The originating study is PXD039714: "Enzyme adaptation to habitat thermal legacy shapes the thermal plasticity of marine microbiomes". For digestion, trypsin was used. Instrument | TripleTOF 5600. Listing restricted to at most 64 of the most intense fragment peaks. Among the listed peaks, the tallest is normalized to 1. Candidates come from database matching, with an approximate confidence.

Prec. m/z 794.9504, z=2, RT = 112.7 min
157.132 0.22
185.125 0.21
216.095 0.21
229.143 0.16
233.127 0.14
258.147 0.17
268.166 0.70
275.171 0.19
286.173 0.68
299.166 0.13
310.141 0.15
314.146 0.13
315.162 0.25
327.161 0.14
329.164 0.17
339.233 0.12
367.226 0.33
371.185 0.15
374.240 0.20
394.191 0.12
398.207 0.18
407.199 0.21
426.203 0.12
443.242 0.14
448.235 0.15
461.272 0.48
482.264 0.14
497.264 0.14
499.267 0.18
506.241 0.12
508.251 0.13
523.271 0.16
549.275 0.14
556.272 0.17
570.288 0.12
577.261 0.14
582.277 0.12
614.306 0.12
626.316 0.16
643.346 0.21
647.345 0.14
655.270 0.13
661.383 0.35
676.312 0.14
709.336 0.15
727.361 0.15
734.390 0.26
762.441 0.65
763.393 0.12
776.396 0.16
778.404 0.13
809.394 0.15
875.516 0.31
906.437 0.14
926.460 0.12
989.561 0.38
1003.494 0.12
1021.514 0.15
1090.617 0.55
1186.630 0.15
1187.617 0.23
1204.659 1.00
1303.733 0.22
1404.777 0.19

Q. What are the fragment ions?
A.
- y2, 275.171
- y3, 374.240
- y4, 461.272
- y6, 661.383
- y7, 762.441
- y8, 875.516
- y9, 989.561
- y10, 1090.617
- y11, 1204.659
- y12, 1303.733
- y13, 1404.777
- b2, 185.125
- b3, 286.173
- y2-NH3, 258.147
- y11-H2O, 1186.630
- y11-NH3, 1187.617
- b3-H2O, 268.166
- b5-NH3, 482.264
- a2, 157.132

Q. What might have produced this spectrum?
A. ALTVNTNITSLSVQK, probability 0.99

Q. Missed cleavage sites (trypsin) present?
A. None were missed.

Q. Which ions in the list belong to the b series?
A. b2 and b3.